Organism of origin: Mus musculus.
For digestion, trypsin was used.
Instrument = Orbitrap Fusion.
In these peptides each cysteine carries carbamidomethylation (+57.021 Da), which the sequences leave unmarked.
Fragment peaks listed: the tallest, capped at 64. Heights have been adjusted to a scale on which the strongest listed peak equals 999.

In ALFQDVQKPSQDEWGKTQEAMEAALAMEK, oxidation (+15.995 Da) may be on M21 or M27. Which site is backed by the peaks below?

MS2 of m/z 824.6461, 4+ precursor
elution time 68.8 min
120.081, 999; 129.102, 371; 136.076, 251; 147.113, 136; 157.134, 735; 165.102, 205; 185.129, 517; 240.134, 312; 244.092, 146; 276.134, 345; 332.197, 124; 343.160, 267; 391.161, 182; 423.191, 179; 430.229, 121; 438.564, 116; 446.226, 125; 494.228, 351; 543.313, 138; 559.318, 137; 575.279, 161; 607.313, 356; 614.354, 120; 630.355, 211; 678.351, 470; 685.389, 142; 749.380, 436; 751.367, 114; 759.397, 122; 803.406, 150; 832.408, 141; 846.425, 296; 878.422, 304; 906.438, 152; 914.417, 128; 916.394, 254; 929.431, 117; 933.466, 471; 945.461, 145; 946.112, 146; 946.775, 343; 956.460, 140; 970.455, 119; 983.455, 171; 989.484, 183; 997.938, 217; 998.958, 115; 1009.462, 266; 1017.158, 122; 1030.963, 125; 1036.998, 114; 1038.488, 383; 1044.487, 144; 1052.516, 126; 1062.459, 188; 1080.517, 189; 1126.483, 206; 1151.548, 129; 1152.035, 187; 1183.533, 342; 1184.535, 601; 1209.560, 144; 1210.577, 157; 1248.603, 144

The site of modification is M27; the peptide is ALFQDVQKPSQDEWGKTQEAMEAALAM(ox)EK. Ion(s) y5 at 607.313, y6 at 678.351 and y7 at 749.380: match for M27, no match for M21.

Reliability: 0.99
Ions assigned:
- 147.113: y1
- 423.191: y3
- 494.228: y4
- 607.313: y5
- 678.351: y6
- 749.380: y7
- 878.422: y8
- 1009.462: y9
- 1080.517: y10
- 1209.560: y11
- 1183.533: y21(2+)
- 946.112: y25(3+)
- 185.129: b2
- 332.197: b3
- 575.279: b5
- 129.102: y1-H2O
- 430.229: y4-CH4SO
- 543.313: y5-CH4SO
- 614.354: y6-CH4SO
- 685.389: y7-CH4SO
- 1126.483: y20-NH3(2+)
- 157.134: a2
- 244.092: int(QD)
- 276.134: int(FQ)
- 343.160: int(QDV)
- 391.161: int(FQD)
- 120.081: imm. F
Apparently also in the isolation window: AKVDEFPLCGHM(ox)VSDEYEQLSSEALEAAR, 4+, precursor 825.13. Ions: y5 559.318, y6 630.355, y7 759.397, y9 933.466